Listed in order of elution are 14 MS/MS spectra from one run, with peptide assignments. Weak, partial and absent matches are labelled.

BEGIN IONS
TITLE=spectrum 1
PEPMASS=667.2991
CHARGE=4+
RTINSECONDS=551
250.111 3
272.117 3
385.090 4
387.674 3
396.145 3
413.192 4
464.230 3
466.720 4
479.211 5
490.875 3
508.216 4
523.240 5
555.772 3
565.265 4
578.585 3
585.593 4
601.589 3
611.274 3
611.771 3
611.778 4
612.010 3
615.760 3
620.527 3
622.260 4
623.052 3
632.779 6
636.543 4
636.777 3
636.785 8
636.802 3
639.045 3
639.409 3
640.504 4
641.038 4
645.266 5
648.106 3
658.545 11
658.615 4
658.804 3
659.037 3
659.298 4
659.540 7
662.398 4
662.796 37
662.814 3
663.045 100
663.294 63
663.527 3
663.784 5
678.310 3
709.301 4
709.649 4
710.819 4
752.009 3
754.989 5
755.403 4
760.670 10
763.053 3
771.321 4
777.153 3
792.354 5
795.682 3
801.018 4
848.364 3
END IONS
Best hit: QHFQHGGYQYSHSGFGQGRHYTS
Confidence in the match: 90%
Could also be: none close
Chemical formula: C118H156N38O35; Matched intensity: 54%; From protein: Protein FAM98A (Fam98a, Q3TJZ6); Protein positions: 493-515; Neutral mass: 2665.167 Da
Peak assignments:
663.045: prec-17^4+
663.294: prec-17^4+ M+1
662.796: prec-18^4+
523.240: b(4)-18
792.354: b(7)
801.018: y(21)^3+
710.819: y(13)^2+
413.192: b(3)
709.301: y(19)^3+
490.875: b(12)^3+
678.310: b(5)
752.009: y(20)^3+
387.674: b(7)-18^2+

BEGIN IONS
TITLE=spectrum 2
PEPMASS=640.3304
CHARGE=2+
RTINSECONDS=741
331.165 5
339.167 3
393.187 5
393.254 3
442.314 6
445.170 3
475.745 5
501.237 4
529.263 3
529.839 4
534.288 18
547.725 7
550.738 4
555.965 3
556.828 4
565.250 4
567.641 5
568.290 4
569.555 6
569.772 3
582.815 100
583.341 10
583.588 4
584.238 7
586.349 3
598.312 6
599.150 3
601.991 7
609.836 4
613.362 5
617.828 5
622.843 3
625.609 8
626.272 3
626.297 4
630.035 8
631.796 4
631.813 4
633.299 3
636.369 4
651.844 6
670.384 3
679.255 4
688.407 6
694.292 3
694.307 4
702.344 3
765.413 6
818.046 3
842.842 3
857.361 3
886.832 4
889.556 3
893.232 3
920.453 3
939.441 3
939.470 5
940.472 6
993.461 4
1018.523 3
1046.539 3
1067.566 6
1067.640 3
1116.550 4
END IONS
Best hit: DPKSSETAAFVK
Confidence in the match: 99%
Could also be: none close
Chemical formula: C56H90N14O20; Matched intensity: 39%; From protein: Retinoid-inducible serine carboxypeptidase (Scpep1, Q920A5); Protein positions: 405-416; Neutral mass: 1278.646 Da
Peak assignments:
582.815: y(11)^2+
534.288: y(10)^2+
765.413: y(7)
1067.566: y(10)
939.470: y(9)
631.813: prec-17^2+
636.369: y(6)
393.254: y(3)
529.263: internal-PKSSE
626.272: b(6)-18

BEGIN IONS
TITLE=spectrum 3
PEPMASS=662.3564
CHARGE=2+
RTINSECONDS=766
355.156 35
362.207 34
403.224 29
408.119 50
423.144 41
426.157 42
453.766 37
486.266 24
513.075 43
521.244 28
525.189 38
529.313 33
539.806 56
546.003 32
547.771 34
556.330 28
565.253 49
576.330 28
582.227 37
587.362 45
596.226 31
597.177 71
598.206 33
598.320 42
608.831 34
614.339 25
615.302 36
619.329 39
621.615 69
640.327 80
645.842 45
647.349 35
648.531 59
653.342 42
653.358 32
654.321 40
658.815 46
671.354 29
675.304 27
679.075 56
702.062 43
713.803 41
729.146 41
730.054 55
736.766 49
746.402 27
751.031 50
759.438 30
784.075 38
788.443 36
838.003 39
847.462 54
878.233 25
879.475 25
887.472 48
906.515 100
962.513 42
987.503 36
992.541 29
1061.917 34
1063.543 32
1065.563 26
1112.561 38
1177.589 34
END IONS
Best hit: SSATAFQRITNK
Confidence in the match: 99%
Could also be: none close
Chemical formula: C56H94N18O19; Matched intensity: 19%; From protein: Microsomal glutathione S-transferase 1 (Mgst1, Q91VS7); Protein positions: 31-42; Neutral mass: 1322.698 Da
Peak assignments:
906.515: y(7)
539.806: y(9)^2+
565.253: b(6)
962.513: b(9)
653.342: prec-18^2+
453.766: y(7)^2+
362.207: y(3)
1177.589: b(11)
1063.543: b(10)
759.438: y(6)
675.304: b(7)-18

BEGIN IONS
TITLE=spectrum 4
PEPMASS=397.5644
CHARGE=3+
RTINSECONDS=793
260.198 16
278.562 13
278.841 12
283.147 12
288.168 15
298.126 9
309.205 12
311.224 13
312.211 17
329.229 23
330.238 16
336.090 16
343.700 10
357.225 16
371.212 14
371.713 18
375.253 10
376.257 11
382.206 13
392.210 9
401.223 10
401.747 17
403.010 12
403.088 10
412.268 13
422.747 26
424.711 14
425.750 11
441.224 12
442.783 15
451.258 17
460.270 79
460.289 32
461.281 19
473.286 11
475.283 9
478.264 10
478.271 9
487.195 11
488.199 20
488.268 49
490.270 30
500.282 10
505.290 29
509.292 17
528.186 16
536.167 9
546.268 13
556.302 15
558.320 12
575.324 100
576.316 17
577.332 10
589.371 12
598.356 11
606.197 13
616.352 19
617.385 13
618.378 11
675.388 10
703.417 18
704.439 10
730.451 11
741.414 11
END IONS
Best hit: RSIMKPMSLK
Confidence in the match: 99%
Could also be: none close
Chemical formula: C51H95N15O13S2; Matched intensity: 33%; From protein: 3-hydroxyanthranilate 3,4-dioxygenase (Haao, Q78JT3); Protein positions: 175-184; Neutral mass: 1189.671 Da
Peak assignments:
575.324: y(5)
460.270: a(4)
488.268: b(4)
329.229: a(3)
616.352: b(5)
703.417: y(6)
260.198: y(2)
357.225: b(3)
288.168: y(5)^2+
598.356: b(5)-18
343.700: y(6)-17^2+
478.271: y(4)

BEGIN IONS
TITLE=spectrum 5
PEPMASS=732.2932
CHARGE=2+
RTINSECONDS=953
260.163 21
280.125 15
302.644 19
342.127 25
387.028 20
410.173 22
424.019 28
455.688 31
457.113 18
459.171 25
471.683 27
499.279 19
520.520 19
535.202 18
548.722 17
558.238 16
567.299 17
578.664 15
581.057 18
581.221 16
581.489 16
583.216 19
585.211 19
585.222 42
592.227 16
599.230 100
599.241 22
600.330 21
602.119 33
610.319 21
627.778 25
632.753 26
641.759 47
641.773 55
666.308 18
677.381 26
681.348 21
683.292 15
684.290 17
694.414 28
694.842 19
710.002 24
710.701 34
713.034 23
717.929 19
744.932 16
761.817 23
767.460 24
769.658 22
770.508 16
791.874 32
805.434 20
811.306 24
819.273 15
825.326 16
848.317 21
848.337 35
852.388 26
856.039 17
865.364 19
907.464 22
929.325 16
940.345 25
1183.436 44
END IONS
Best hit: QEDPEPEDENVY
Confidence in the match: 90%
Could also be: none close
Chemical formula: C61H86N14O28; Matched intensity: 17%; From protein: NADH dehydrogenase [ubiquinone] 1 beta subcomplex subunit 11, mitochondrial (Ndufb11, O09111); Protein positions: 54-65; Neutral mass: 1462.572 Da
Peak assignments:
599.230: b(5)
1183.436: b(10)
848.337: y(7)-17
940.345: b(8)
865.364: y(7)
581.221: b(5)-18
825.326: b(7)

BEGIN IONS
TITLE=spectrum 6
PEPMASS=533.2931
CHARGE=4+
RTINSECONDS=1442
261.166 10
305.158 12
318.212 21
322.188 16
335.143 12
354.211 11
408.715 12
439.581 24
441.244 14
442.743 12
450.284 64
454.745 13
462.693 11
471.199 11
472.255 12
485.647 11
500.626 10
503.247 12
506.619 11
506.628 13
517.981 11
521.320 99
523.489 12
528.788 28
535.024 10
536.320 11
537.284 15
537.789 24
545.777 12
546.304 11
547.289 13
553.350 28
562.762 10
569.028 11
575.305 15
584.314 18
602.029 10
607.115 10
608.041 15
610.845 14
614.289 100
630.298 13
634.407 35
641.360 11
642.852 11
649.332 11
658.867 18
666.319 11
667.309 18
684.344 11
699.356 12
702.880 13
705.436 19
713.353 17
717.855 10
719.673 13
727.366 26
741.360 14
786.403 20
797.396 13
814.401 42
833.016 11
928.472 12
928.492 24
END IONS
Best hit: [Acetyl]-SGRVGDLSPKQEEALAKFR
Confidence in the match: 99%
Could also be: none close
Chemical formula: C92H152N28O30; Matched intensity: 53%; From protein: SEC14-like protein 2 (Sec14l2, Q99J08); Protein positions: 2-20; Neutral mass: 2129.143 Da
Peak assignments:
614.289: b(6)
521.320: y(4)
450.284: y(3)
814.401: b(8)
634.407: y(5)
528.788: prec-18^4+
727.366: b(7)
537.789: y(9)-17^2+
439.581: y(11)^3+
705.436: y(6)
658.867: y(11)^2+
584.314: b(11)^2+
713.353: b(13)^2+
322.188: y(2)
537.284: b(15)^3+
575.305: b(11)-18^2+
441.244: internal-SPKQ
305.158: y(2)-17
354.211: internal-PKQ
546.304: y(9)^2+
261.166: y(4)^2+

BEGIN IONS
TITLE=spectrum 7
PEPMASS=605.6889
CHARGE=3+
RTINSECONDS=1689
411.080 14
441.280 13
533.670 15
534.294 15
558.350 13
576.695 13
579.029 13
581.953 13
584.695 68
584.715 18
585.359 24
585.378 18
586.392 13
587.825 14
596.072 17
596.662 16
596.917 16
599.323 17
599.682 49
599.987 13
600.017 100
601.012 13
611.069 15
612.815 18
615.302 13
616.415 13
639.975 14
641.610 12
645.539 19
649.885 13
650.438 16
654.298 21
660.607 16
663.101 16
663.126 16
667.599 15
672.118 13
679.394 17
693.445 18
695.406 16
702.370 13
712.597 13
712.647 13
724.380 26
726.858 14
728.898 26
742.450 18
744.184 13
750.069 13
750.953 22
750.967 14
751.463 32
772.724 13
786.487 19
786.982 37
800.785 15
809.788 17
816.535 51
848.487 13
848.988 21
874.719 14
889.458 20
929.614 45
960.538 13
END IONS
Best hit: ENADSQIKLSIKRLVT
Confidence in the match: 90%
Could also be: none close
Chemical formula: C78H139N23O26; Matched intensity: 29%; Neutral mass: 1814.045 Da
Peak assignments:
600.017: prec-17^3+
816.535: y(7)
599.682: prec-18^3+
929.614: y(8)
750.953: y(13)^2+
848.988: b(15)^2+ M+1
786.487: y(14)^2+
742.450: y(13)-17^2+
693.445: y(12)^2+
616.415: y(5)
848.487: b(15)^2+

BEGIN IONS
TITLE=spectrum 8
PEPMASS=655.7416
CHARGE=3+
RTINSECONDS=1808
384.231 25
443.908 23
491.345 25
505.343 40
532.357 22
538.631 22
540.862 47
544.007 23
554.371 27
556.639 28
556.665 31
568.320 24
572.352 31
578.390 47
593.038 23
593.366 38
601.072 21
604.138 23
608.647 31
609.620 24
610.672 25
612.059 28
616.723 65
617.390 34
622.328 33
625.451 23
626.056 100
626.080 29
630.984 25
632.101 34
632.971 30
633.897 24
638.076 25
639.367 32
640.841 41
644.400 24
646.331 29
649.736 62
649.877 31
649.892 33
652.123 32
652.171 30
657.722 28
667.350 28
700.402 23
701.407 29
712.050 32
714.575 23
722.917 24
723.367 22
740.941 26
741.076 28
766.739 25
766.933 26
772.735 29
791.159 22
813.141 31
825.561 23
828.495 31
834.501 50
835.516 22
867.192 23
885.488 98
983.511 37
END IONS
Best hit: ALLKQLKTLAGQQIRNVA
Confidence in the match: 90%
Could also be: none close
Chemical formula: C87H157N27O24; Matched intensity: 21%; From protein: Aldehyde oxidase 3 (Aox3, G3X982); Protein positions: 336-353; Neutral mass: 1964.203 Da
Peak assignments:
885.488: y(8)
649.736: prec-18^3+
834.501: y(15)^2+
540.862: b(10)^2+
505.343: b(9)^2+
572.352: y(5)
649.877: y(12)^2+
554.371: b(5)
700.402: y(6)
532.357: b(10)-17^2+

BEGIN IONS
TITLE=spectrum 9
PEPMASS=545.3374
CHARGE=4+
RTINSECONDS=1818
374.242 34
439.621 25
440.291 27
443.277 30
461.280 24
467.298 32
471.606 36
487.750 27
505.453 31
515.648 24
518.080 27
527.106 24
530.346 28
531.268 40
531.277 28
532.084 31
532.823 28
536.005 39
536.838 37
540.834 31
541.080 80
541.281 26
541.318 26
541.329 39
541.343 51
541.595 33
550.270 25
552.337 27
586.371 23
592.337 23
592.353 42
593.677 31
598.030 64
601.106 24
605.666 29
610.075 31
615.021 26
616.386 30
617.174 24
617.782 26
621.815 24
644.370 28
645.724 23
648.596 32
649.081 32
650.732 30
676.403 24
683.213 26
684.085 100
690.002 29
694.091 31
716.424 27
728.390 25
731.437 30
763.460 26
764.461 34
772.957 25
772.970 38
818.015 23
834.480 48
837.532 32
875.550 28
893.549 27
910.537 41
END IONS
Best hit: KTYLKLNNKKLAAFWLVK
Confidence in the match: 99%
Could also be: none close
Chemical formula: C106H172N26O23; Matched intensity: 29%; From protein: Regulator of microtubule dynamics protein 1 (Rmdn1, Q9DCV4); Protein positions: 263-280; Neutral mass: 2177.320 Da
Peak assignments:
684.085: y(17)^3+
541.080: prec-17^4+
834.480: y(7)
910.537: b(15)^2+
541.329: prec-17^4+ M+1
772.970: y(13)^2+
764.461: y(13)-17^2+
374.242: b(6)^2+
540.834: prec-18^4+
616.386: b(10)^2+
716.424: y(12)^2+
552.337: b(9)^2+
893.549: y(15)^2+
763.460: y(6)
515.648: y(13)^3+

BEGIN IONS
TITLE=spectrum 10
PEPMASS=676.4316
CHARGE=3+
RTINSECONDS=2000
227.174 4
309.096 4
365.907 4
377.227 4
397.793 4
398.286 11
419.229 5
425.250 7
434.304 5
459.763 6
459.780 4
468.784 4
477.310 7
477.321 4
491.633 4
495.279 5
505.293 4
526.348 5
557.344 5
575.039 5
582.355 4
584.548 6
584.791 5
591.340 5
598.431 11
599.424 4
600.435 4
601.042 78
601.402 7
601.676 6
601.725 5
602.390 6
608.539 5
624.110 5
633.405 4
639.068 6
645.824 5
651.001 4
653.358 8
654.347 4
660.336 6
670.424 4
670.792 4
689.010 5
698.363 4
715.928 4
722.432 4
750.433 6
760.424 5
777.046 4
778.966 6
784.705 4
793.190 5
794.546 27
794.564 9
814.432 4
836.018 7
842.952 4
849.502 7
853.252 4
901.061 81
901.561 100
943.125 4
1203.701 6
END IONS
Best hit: LIPAPRGTGIVSAPVPKKLL
Confidence in the match: 60%
Could also be: none close
Neutral mass: 2026.273 Da
Peak assignments:
901.561: y(18)^2+ M+1
901.061: y(18)^2+
601.042: y(18)^3+
794.546: y(7)
598.431: y(5)
602.390: y(12)-18^2+
526.348: y(10)^2+
670.424: prec-18^3+
227.174: b(2)

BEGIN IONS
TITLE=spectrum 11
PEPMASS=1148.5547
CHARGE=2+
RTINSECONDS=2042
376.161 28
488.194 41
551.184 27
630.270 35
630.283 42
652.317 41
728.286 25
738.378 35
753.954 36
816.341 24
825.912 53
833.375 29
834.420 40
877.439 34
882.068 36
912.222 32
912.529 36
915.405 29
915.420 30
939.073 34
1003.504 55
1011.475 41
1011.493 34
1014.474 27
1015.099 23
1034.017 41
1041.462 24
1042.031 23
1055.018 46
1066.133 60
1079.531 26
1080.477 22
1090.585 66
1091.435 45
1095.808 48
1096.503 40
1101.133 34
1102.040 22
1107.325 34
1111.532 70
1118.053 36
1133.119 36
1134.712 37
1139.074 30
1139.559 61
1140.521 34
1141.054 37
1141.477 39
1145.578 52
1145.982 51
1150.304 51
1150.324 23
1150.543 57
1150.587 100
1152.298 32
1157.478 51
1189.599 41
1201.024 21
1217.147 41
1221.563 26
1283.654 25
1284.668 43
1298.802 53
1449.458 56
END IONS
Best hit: [Acetyl]-AGSVADSDAVVKLDDGHLNNSLG
Confidence in the match: 90%
Could also be: none close
Chemical formula: C95H154N28O38; Matched intensity: 13%; From protein: Galectin-related protein (Lgalsl, Q8VED9); Protein positions: 2-24; Neutral mass: 2295.095 Da
Peak assignments:
1139.559: prec-18^2+
1055.018: y(21)-17^2+
630.270: b(7)
1011.493: y(20)-17^2+
877.439: y(17)^2+
915.405: b(10)
1014.474: b(11)
1041.462: y(10)
816.341: b(9)
1102.040: b(22)-18^2+

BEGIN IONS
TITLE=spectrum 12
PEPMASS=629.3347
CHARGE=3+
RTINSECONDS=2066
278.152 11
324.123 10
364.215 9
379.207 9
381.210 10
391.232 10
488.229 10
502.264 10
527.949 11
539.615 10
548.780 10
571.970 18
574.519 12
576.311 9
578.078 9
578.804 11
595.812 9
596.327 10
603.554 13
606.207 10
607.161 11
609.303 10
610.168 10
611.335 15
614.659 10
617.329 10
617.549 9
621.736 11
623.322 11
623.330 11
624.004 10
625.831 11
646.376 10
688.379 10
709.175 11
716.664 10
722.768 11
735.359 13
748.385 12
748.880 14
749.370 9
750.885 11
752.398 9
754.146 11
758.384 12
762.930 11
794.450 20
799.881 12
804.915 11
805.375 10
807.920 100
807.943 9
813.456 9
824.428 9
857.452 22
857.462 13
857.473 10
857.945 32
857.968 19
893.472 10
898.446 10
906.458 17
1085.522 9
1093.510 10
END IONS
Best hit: TAVPRYSMWFKQIMK
Confidence in the match: 99%
Could also be: none close
Chemical formula: C88H136N22O20S2; Matched intensity: 36%; From protein: Vitamin K-dependent protein Z (Proz, Q9CQW3); Protein positions: 385-399; Neutral mass: 1884.982 Da
Peak assignments:
807.920: y(12)^2+
857.452: y(13)^2+
794.450: y(6)
571.970: y(13)^3+
906.458: b(8)
748.880: b(12)^2+ M+1
748.385: b(12)^2+
758.384: b(7)-17
804.915: b(13)^2+
278.152: y(2)
623.330: prec-18^3+
750.885: y(11)-17^2+
391.232: y(3)
502.264: y(4)-17
688.379: b(6)
379.207: b(7)-18^2+

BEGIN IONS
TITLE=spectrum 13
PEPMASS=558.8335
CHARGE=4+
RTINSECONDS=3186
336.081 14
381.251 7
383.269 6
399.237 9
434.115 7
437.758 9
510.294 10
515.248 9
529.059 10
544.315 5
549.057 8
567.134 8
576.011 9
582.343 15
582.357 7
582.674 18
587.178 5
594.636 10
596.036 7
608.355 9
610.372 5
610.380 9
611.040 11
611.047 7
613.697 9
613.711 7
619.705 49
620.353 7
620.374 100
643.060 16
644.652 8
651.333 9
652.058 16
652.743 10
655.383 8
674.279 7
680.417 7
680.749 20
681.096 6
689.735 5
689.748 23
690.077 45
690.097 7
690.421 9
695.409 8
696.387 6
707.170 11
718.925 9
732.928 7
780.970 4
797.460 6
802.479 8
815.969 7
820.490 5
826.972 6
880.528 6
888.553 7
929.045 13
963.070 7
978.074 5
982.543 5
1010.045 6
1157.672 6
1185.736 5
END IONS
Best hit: [Acetyl]-MLRQILGQAKKHPSLIPLF
Confidence in the match: 70%
Could also be: none close
Neutral mass: 2231.305 Da
Peak assignments:
619.705: b(16)^3+
690.077: b(18)^3+ M+1
689.748: b(18)^3+
652.058: b(17)^3+
582.343: b(10)-18^2+
929.045: b(16)^2+
399.237: b(6)^2+
655.383: b(11)^2+
815.969: b(14)^2+
797.460: b(6)
544.315: b(14)^3+
982.543: b(8)

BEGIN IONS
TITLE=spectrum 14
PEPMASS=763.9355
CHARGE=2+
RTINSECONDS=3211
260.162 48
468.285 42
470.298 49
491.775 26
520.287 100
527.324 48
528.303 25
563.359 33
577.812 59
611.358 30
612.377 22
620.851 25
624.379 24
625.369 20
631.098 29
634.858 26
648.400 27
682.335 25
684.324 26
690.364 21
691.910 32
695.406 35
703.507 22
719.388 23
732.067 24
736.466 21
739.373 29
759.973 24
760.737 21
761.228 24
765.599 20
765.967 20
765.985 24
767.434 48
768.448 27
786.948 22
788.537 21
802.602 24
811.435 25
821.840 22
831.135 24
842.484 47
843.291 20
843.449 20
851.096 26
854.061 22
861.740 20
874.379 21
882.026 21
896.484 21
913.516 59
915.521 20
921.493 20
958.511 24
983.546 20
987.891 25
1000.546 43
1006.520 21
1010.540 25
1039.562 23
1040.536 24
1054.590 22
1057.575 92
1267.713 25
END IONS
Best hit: APVLSLNFASGPLLQ
Confidence in the match: 99%
Could also be: none close
Chemical formula: C71H115N17O20; Matched intensity: 32%; From protein: Lysosomal acid lipase/cholesteryl ester hydrolase (Lipa, Q9Z0M5); Protein positions: 199-213; Neutral mass: 1525.856 Da
Peak assignments:
1057.575: b(11)
913.516: b(9)
470.298: y(4)
260.162: y(2)
527.324: y(5)
842.484: b(8)
1000.546: b(10)
468.285: b(5)
695.406: b(7)
563.359: b(6)-18
1267.713: b(13)
1040.536: b(11)-17
624.379: internal-PVLSLN
1039.562: b(11)-18
896.484: b(9)-17

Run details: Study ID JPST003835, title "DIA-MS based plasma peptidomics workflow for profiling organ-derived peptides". The sample comes from Mus musculus. The study builds a DIA-MS peptidomics workflow for mouse plasma, using organ-derived peptides to make empirical spectral libraries. Peptide extracts from plasma and eleven organs were acquired by DDA and DIA, used to build libraries, and then applied to plasma DIA data. Endogenous peptide extraction from mouse plasma (6 µL equivalent) and organs (400 µg equivalent); timsTOF HT LC-MS with DDA and DIA acquisition; some liver DDA runs compare precursor charge ranges 1-5 and 2-5. The sample: material: liver; extract: endogenous peptide extract. Keep in mind that nobody digested this sample with a protease before measuring it. Instrument of acquisition: timsTOF HT.